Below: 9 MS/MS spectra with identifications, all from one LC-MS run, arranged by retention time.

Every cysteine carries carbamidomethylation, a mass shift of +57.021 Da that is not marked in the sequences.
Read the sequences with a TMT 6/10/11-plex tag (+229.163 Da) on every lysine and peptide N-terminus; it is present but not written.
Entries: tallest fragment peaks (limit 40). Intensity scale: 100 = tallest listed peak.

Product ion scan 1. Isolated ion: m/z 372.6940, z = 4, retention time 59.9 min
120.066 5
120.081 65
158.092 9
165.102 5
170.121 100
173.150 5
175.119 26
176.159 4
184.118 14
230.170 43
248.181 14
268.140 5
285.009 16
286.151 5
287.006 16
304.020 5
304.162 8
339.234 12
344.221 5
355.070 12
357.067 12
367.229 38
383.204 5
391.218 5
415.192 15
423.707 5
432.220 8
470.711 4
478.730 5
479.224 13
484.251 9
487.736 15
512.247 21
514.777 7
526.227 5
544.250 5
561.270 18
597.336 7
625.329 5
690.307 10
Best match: HFQREEQER (confident, 99%)
PTMs: only the fixed ones
Matched intensity: 51%
Fragment annotation: y1 175.119 | y2 304.162 | y3 432.220 | y5 690.307 | y6 2+ 423.707 | y7 2+ 487.736 | b1 367.229 | b1 2+ 184.118 | y1-NH3 158.092 | y2-H2O 286.151 | y3-NH3 415.192 | y7-H2O 2+ 478.730 | y7-NH3 2+ 479.224 | b3-NH3 625.329 | b4-NH3 2+ 391.218 | a1 339.234 | Imm-F 120.081 | tag ion 230.170

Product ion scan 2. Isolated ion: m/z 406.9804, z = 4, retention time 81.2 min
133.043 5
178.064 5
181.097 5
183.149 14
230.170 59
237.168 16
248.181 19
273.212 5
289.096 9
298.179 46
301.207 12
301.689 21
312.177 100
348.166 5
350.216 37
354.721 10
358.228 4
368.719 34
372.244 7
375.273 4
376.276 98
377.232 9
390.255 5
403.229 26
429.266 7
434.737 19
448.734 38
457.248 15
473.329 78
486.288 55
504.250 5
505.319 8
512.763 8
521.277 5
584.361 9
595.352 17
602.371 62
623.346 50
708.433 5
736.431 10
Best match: AAGGHLCQQPK (confident, 99%)
PTMs: only the fixed ones
Matched intensity: 66%
Fragment annotation: y1 376.276 | y2 473.329 | y2 2+ 237.168 | b1 301.207 | b2 372.244 | b3 429.266 | b4 486.288 | b5 623.346 | b5 2+ 312.177 | b6 736.431 | b6 2+ 368.719 | b7 2+ 448.734 | b8 2+ 512.763 | y3-NH3 584.361 | b8-NH3 2+ 504.250 | a1 273.212 | a5 595.352 | a6 708.433 | int CQ 289.096 | Imm-C(cam) 133.043 | tag ion 230.170

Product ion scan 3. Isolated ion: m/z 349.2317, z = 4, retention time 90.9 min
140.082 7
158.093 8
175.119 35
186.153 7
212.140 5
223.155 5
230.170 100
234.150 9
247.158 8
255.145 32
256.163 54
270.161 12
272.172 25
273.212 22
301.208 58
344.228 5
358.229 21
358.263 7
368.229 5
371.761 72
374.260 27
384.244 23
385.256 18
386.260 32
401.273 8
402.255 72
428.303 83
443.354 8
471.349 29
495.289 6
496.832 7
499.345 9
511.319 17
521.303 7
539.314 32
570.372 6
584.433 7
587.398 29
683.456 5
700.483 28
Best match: ATHIKLPR (confident, 99%)
PTMs: only the fixed ones
Matched intensity: 74%
Fragment annotation: y1 175.119 | y2 272.172 | y3 385.256 | y4 2+ 371.761 | y5 2+ 428.303 | y6 2+ 496.832 | b1 301.208 | b2 402.255 | b3 539.314 | b3 2+ 270.161 | y1-NH3 158.093 | y2-NH3 255.145 | y3-NH3 368.229 | b2-H2O 384.244 | b3-H2O 521.303 | a1 273.212 | a2 374.260 | a3 511.319 | int IK-CO 443.354 | int IK 471.349 | int IKL 584.433 | tag ion 230.170

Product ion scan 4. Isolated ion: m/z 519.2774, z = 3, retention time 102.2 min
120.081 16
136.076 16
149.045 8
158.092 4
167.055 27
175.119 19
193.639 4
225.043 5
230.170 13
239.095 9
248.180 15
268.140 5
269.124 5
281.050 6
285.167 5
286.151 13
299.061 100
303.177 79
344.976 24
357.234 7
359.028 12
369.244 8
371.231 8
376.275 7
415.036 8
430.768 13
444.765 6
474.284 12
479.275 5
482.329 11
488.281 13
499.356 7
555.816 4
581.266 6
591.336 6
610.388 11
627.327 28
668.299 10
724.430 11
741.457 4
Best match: RLQNFSYDQR (confident, 99%)
PTMs: only the fixed ones
Matched intensity: 51%
Fragment annotation: y1 175.119 | y2 303.177 | y4 581.266 | y5 668.299 | b1 2+ 193.639 | b2 499.356 | b4 741.457 | b4 2+ 371.231 | b5 2+ 444.765 | b6 2+ 488.281 | b8 2+ 627.327 | y1-NH3 158.092 | y2-H2O 285.167 | y2-NH3 286.151 | b2-NH3 482.329 | b3-NH3 610.388 | b4-NH3 724.430 | b6-H2O 2+ 479.275 | Imm-F 120.081 | Imm-Y 136.076 | tag ion 230.170

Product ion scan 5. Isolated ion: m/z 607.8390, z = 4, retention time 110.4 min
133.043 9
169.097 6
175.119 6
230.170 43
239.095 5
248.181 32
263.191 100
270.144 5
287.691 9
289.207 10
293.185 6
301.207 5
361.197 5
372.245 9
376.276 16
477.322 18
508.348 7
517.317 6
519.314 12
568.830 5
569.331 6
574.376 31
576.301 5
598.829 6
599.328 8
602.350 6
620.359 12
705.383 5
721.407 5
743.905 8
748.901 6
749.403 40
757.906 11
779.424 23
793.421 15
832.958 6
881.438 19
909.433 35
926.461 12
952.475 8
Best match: TVSPSTIRDGPSSAPATPTK (fairly confident, 90%)
PTMs: only the fixed ones
Matched intensity: 28%
Fragment annotation: y1 376.276 | y2 477.322 | y3 574.376 | y3 2+ 287.691 | b3 517.317 | b13 2+ 757.906 | b14 2+ 793.421 | b12-H2O 2+ 705.383 | b13-H2O 2+ 748.901 | int PAT 270.144 | tag ion 230.170

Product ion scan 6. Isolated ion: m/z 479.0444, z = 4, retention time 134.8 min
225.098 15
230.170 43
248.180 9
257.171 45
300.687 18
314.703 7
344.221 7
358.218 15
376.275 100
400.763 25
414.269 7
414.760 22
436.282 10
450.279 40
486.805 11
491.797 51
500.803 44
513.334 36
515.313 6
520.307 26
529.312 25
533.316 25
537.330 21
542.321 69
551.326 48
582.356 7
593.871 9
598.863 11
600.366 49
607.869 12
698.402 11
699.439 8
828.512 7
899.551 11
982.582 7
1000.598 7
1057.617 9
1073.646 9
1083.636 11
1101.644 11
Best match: RLESIATTLVSHK (confident, 99%)
PTMs: only the fixed ones
Matched intensity: 79%
Fragment annotation: y1 376.275 | y2 513.334 | y2 2+ 257.171 | y3 600.366 | y3 2+ 300.687 | y4 699.439 | b3 2+ 314.703 | b4 2+ 358.218 | b5 828.512 | b5 2+ 414.760 | b6 899.551 | b6 2+ 450.279 | b7 1000.598 | b7 2+ 500.803 | b8 1101.644 | b8 2+ 551.326 | b9 2+ 607.869 | y3-H2O 582.356 | b4-NH3 698.402 | b7-H2O 982.582 | b7-H2O 2+ 491.797 | b8-H2O 1083.636 | b8-H2O 2+ 542.321 | b9-H2O 2+ 598.863 | a8 1073.646 | int SH 225.098 | tag ion 230.170

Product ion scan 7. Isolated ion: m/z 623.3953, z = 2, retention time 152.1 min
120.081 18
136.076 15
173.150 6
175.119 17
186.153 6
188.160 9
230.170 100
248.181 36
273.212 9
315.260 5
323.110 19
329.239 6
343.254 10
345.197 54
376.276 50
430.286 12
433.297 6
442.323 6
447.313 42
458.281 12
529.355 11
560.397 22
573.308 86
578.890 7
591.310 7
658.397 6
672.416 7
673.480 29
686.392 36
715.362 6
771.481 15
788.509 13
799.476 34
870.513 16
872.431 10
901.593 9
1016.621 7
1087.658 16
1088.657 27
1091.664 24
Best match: DIDLLAK (confident, 99%)
PTMs: only the fixed ones
Matched intensity: 65%
Fragment annotation: y1 376.276 | y2 447.313 | y3 560.397 | y4 673.480 | y5 788.509 | y6 901.593 | b1 345.197 | b2 458.281 | b3 573.308 | b4 686.392 | b5 799.476 | b6 870.513 | y5-NH3 771.481 | a2 430.286 | a4 658.397 | tag ion 230.170

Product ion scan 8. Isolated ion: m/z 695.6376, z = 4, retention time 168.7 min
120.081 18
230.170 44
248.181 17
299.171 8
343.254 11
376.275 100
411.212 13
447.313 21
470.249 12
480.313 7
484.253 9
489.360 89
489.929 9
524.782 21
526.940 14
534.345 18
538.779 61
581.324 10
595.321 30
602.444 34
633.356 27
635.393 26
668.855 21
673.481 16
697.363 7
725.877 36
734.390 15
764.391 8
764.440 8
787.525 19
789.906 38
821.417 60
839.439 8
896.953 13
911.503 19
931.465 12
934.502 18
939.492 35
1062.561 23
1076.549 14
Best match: LHGCLEHLFNQVDSINALLK (confident, 99%)
PTMs: only the fixed ones
Matched intensity: 71%
Fragment annotation: y1 376.275 | y2 489.360 | y3 602.444 | y4 673.481 | y5 787.525 | b1 343.254 | b2 480.313 | b4 697.363 | b6 939.492 | b6 2+ 470.249 | b7 1076.549 | b7 2+ 538.779 | b8 2+ 595.321 | b9 2+ 668.855 | b10 2+ 725.877 | b10 3+ 484.253 | b11 2+ 789.906 | b11 3+ 526.940 | b12 2+ 839.439 | b13 2+ 896.953 | b18 3+ 764.391 | b14-H2O 2+ 931.465 | a6 911.503 | int INA 299.171 | Imm-F 120.081 | tag ion 230.170

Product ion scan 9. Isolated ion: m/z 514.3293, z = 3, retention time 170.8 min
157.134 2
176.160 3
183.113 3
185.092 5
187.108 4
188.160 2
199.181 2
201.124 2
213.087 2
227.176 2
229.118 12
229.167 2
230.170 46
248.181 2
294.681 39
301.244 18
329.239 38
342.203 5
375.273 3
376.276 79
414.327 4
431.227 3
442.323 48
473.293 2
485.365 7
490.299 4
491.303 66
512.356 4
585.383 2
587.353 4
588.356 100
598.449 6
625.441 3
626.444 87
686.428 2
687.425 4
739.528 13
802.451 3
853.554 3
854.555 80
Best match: VLALLDVPDK (confident, 99%)
PTMs: only the fixed ones
Matched intensity: 94%
Fragment annotation: y1 376.276 | y2 491.303 | y3 588.356 | y3 2+ 294.681 | y4 687.425 | y5 802.451 | b1 329.239 | b2 442.323 | b4 626.444 | b5 739.528 | b6 854.555 | y2-H2O 473.293 | a1 301.244 | a2 414.327 | a3 485.365 | a4 598.449 | int PD-CO 185.092 | int LL-CO 199.181 | int LD-CO 201.124 | int PD 213.087 | int LL 227.176 | int LD 229.118 | int LLD 342.203 | tag ion 230.170

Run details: The analysed material came from Homo sapiens. The sample: material: lung tissue; clinical group: never-smoker lung adenocarcinoma without EGFR or ALK alteration; extract: tryptic peptides, high-pH reversed-phase fraction, global proteome; fraction: 21. enzyme=trypsin. The instrument was Q Exactive, and the fragmentation method was HCD.